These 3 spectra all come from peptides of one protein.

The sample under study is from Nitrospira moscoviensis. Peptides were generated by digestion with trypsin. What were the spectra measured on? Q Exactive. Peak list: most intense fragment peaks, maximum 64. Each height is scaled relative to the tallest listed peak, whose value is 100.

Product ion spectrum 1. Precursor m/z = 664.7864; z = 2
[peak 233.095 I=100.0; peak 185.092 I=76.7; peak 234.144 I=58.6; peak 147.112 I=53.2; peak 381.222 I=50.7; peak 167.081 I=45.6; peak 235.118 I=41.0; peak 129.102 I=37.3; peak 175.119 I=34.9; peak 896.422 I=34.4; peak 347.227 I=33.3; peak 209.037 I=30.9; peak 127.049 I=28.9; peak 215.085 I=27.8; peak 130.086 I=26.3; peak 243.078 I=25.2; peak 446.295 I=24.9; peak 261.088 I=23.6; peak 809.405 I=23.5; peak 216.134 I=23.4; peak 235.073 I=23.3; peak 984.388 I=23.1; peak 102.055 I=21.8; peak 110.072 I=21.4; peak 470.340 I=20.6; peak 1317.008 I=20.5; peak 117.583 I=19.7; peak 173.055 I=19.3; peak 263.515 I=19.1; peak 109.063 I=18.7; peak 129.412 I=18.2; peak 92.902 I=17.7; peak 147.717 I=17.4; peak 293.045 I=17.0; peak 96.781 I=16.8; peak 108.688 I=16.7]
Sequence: EMGDSESM(+15.99)VISK (prob. 0.99)
Peak assignments:
147.112 y1
234.144 y2
347.227 y3
446.295 y4
809.405 y7
896.422 y8
261.088 b2
129.102 y1-18
130.086 y1-17
216.134 y2-18
243.078 b2-18
102.055 a1
233.095 a2
173.055 internal GD
235.073 internal SM(+15.99)

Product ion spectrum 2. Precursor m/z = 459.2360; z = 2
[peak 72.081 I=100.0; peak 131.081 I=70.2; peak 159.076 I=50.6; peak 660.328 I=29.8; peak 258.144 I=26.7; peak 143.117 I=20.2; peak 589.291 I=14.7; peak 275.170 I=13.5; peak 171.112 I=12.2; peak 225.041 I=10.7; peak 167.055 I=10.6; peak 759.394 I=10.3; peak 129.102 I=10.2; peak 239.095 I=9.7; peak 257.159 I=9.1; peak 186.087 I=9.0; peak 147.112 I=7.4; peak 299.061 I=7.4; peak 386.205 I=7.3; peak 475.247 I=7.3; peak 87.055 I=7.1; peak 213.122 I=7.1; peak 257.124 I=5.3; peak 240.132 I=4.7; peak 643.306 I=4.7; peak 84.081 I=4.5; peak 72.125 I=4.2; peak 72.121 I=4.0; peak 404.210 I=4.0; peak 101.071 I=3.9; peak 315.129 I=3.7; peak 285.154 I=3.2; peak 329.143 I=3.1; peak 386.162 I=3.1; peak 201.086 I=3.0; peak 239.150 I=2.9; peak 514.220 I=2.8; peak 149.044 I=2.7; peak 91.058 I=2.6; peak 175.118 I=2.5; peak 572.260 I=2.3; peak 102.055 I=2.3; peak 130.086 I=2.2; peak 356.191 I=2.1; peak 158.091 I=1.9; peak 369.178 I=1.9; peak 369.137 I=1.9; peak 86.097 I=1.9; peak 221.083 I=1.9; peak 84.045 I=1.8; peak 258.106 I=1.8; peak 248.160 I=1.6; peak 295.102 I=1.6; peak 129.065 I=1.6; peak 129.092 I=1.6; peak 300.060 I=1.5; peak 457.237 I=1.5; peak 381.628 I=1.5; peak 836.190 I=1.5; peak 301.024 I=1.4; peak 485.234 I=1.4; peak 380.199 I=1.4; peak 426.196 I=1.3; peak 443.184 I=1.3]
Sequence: SAVANAEQK (prob. 0.99)
Peak assignments:
147.112 y1
275.170 y2
404.210 y3
475.247 y4
589.291 y5
660.328 y6
759.394 y7
380.199 y7^2+
159.076 b2
258.144 b3
643.306 b7
129.102 y1-18
130.086 y1-17
257.159 y2-18
386.205 y3-18
457.237 y4-18
572.260 y5-17
240.132 b3-18
426.196 b5-17
131.081 a2
143.117 internal AV-28
158.091 internal AN-28
171.112 internal AV
186.087 internal AN
201.086 internal AE
257.124 internal ANA
258.106 internal EQ
285.154 internal VAN
315.129 internal NAE
329.143 internal AEQ
356.191 internal AVAN
386.162 internal ANAE
443.184 internal NAEQ
72.081 immonium V
84.045 immonium E-18
84.081 immonium K-17
87.055 immonium N
101.071 immonium Q
102.055 immonium E

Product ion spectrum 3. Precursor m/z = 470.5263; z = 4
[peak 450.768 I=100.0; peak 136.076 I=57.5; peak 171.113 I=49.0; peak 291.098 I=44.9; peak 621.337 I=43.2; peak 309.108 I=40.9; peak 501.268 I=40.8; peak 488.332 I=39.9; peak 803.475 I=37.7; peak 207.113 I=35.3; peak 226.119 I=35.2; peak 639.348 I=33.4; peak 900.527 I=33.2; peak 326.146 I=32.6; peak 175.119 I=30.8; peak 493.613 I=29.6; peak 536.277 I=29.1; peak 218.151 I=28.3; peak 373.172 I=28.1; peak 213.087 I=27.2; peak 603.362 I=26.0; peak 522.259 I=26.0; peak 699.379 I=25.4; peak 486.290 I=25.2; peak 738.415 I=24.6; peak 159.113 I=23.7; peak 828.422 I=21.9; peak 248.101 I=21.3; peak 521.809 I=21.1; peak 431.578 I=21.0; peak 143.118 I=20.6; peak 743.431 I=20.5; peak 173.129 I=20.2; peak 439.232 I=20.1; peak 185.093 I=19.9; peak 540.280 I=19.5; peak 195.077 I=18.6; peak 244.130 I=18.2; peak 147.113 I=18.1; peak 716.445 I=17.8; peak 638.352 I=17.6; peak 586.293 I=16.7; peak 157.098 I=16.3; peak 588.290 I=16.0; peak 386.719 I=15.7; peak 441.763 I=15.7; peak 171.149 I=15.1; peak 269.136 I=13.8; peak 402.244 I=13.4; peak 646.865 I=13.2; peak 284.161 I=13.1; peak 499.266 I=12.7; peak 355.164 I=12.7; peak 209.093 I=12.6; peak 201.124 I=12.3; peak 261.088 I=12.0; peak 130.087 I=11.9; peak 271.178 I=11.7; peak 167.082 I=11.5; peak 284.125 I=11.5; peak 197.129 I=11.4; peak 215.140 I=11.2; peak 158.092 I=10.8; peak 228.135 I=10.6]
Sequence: TSHITVVVAAPSLDGKRK (prob. 0.99)
Peak assignments:
147.113 y1
488.332 y4
603.362 y5
716.445 y6
803.475 y7
402.244 y7^2+
900.527 y8
450.768 y8^2+
486.290 y9^2+
521.809 y10^2+
326.146 b3
439.232 b4
540.280 b5
639.348 b6
738.415 b7
130.087 y1-17
441.763 y8-18^2+
621.337 b6-18
373.172 internal SLDG

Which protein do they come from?
Large ribosomal subunit protein uL22 (rplV, A0A0K2G9U8).

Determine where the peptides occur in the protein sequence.
SAVANAEQK (54-62), EMGDSESMVISK (63-74), TSHITVVVAAPSLDGKRK (101-118).

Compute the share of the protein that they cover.
39 of 118 residues, which is 33%.